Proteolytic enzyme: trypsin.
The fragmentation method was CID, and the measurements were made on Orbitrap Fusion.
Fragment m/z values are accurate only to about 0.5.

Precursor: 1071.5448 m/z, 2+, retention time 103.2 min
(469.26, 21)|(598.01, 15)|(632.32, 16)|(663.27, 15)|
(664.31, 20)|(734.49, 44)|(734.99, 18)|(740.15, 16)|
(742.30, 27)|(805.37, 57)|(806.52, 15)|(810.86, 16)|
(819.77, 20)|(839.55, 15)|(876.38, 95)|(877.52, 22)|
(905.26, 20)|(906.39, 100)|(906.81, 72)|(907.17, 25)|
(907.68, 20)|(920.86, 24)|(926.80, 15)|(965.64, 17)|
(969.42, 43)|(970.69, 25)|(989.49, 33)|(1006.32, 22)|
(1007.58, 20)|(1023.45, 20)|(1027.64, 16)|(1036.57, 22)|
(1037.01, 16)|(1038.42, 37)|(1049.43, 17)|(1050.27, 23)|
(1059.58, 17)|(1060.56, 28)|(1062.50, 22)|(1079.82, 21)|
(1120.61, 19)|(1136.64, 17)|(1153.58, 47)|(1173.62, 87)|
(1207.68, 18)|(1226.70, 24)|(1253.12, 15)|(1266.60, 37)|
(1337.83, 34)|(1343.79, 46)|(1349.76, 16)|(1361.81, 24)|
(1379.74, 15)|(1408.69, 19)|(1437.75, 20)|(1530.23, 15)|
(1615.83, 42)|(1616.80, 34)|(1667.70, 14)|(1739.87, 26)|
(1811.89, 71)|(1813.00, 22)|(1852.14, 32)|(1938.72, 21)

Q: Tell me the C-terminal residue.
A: Residue: lysine (K).

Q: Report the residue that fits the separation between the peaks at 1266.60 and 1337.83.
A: The peaks are 71.23 apart, matching alanine (A) with residue mass 71.04.

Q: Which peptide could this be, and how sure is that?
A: AC(cam)VPVSQGGLLALAAADDAASGK, secure

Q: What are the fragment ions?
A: y7 = 663.27 | y8 = 734.49 | b7 = 742.30 | y9 = 805.37 | y9 13C = 806.52 | b9-NH3 = 839.55 | y10 = 876.38 | y10 13C = 877.52 | y20^2 = 906.39 | b10 = 969.42 | y11 = 989.49 | y12 = 1060.56 | prec-H2O^2 = 1062.50 | b12-NH3 = 1136.64 | b12 = 1153.58 | y13 = 1173.62 | b13 = 1266.60 | b14 = 1337.83 | y15 = 1343.79 | b15 = 1408.69 | y18 = 1615.83 | y18 13C = 1616.80 | y20 = 1811.89 | y20 13C = 1813.00 | b20 = 1852.14 | b21 = 1938.72

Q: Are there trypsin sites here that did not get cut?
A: None present.

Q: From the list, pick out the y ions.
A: y7, y8, y9, y10, y11, y12, y13, y15, y18 and y20.

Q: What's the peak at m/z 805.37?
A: For m/z 805.37, the assignment is y9: the last 9 residues (AADDAASGK), charge 1+.

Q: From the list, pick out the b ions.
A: b7, b10, b12, b13, b14, b15, b20 and b21.